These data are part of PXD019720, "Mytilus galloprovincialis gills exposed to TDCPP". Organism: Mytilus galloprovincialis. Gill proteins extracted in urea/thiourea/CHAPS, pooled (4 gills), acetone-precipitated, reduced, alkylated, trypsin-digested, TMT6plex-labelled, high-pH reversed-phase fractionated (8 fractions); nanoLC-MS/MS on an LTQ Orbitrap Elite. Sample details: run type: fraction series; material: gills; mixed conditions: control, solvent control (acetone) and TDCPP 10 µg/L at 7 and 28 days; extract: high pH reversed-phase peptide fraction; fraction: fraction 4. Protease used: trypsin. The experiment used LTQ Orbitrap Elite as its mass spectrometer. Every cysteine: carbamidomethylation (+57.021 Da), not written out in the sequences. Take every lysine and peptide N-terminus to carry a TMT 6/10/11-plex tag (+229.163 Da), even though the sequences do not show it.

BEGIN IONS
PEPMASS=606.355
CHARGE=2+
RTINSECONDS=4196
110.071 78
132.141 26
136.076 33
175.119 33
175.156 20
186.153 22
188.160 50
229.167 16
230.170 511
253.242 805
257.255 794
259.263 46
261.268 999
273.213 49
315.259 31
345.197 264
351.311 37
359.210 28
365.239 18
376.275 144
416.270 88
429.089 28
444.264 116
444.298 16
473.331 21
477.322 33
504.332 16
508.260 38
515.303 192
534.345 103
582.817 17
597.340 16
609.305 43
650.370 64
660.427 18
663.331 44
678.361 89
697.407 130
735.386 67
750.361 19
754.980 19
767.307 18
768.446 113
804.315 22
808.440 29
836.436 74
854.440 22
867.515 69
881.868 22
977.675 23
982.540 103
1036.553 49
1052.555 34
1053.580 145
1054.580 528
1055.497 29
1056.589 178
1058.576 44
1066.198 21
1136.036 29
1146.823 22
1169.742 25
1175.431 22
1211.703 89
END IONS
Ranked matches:
1) DVAYGTK, probability 99%
Modified residues: only the fixed ones | Explained intensity: 32% | Bonds covered: 6 of 6 | Order not shown by the fragments: none
Labelled peaks:
m/z 136.076: Imm-Y
m/z 230.170: tag ion
m/z 345.197: b1
m/z 376.275: y1
m/z 416.270: a2
m/z 444.264: b2
m/z 477.322: y2
m/z 515.303: b3
m/z 534.345: y3
m/z 650.370: a4
m/z 678.361: b4
m/z 697.407: y4
m/z 735.386: b5
m/z 768.446: y5
m/z 808.440: a6
m/z 836.436: b6
m/z 867.515: y6
m/z 1211.703: p